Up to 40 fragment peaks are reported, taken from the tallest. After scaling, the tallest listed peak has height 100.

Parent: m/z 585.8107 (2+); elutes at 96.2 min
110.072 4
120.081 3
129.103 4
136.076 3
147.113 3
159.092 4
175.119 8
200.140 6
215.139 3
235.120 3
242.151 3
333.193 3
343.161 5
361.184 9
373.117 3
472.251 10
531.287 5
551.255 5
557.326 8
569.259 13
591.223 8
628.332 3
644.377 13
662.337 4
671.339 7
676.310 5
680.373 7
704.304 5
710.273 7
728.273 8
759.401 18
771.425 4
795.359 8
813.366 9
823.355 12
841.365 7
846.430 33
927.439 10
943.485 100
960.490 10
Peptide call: NLPSDLENLR [high, 99%]
PTMs: none; Intensity explained: 50%; Bond coverage: 6 of 9; Species: Toxoplasma gondii; Observed mass: 1169.607 Da; Order not shown by the fragments: N1-L2, E7-L9
Peak labels:
* 175.12 = y1
* 531.29 = y4
* 644.38 = y5
* 759.40 = y6
* 846.43 = y7
* 943.49 = y8
* 472.25 = y8++
* 200.14 = a2

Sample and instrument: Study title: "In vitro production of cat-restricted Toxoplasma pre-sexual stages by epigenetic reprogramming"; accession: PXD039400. Organisms in this study: Homo sapiens and Toxoplasma gondii RH. Recorded for this sample: strain: RH AP2XII-1 mAID / AP2XI-2 mAID; material: infected human foreskin fibroblast cells; genotype: AP2XII-1 and AP2XI-2 conditional double knockdown (auxin-inducible degron); treatment: indole-3-acetic acid (AP2 depletion); time: 48 h; medium: DMEM with 10% fetal bovine serum. Cleavage enzyme: trypsin. Analysis was carried out on Q Exactive HF.